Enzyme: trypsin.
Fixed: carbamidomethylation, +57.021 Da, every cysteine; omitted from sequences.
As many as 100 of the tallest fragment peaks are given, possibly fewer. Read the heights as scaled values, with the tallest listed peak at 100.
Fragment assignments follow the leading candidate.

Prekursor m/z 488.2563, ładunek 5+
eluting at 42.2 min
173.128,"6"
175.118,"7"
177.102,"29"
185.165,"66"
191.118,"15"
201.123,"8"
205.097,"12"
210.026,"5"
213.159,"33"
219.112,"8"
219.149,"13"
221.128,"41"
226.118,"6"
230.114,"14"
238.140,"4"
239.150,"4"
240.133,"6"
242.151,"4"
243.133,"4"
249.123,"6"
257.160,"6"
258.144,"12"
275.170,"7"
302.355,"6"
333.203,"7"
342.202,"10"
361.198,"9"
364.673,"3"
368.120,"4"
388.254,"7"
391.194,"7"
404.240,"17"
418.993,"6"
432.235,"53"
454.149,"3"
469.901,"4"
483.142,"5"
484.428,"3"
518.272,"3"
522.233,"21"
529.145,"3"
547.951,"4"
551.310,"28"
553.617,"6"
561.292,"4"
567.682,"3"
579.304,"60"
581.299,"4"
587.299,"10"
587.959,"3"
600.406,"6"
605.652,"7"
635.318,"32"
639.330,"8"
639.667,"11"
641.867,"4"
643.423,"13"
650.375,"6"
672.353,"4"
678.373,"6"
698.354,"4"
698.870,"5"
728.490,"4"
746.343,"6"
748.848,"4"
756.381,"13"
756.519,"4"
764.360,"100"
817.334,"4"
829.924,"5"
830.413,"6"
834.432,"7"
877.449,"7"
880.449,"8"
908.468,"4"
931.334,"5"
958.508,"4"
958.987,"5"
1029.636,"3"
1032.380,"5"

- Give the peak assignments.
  [(275.170, "y2"), (388.254, "y3"), (600.406, "y5"), (728.490, "y6"), (1029.636, "y9"), (698.870, "y12++"), (756.381, "y13++"), (829.924, "y14++"), (553.617, "y14+++"), (880.449, "y15++"), (587.299, "y15+++"), (361.198, "b3"), (432.235, "b4"), (579.304, "b5"), (678.373, "b6"), (257.160, "y2-H2O"), (258.144, "y2-NH3"), (561.292, "b5-H2O"), (908.468, "b8-H2O"), (333.203, "a3"), (404.240, "a4"), (551.310, "a5"), (650.375, "a6"), (368.120, "internal-DDH")]

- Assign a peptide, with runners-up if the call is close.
  RGFAFVTFDDHDSVDKIVIQK [firm]

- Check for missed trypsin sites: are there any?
  Uncut after R1 and K16; total 2.

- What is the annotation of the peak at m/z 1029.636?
  The signal at m/z 1029.636 corresponds to y9, namely the last 9 residues (SVDKIVIQK), charge 1+.

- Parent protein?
  Heterogeneous nuclear ribonucleoprotein A1 (HNRNPA1, P09651), residues 146 to 166; it is shared, with other genes numbering 2.

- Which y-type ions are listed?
  y2, y3, y5, y6, y9, y12, y13, y14 and y15.